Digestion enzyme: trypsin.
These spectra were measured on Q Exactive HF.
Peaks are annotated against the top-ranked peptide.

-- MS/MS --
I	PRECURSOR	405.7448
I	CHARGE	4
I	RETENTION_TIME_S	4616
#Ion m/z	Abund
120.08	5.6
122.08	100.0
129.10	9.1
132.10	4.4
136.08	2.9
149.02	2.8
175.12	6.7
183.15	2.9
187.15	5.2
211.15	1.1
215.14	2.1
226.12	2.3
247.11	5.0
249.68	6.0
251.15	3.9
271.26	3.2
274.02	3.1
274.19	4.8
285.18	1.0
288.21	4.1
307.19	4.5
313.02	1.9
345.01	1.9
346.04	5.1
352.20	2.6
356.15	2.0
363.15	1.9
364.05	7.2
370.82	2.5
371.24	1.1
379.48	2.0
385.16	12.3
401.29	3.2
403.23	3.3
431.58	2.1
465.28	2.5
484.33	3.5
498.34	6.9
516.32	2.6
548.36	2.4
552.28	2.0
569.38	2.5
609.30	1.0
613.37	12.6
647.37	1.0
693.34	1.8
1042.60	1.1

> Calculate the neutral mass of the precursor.
The neutral mass is 1618.950 Da, from (m/z − 1.00728) × 4.

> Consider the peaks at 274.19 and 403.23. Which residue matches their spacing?
Difference 129.04, in line with glutamate (E) (residue mass 129.04).

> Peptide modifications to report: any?
No modifications to list.

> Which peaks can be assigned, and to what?
175.12 y1
274.19 y2
403.23 y3
516.32 y4
613.37 y5
307.19 y5(2+)
371.24 y6(2+)
1042.60 y9
431.58 y11(3+)
215.14 b2
465.28 b4
187.15 a2

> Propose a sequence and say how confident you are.
- ITLHLVSDKPIEVR (confidence 99%)

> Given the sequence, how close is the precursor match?
theoretical_mz=405.7424; error=+5.8 ppm.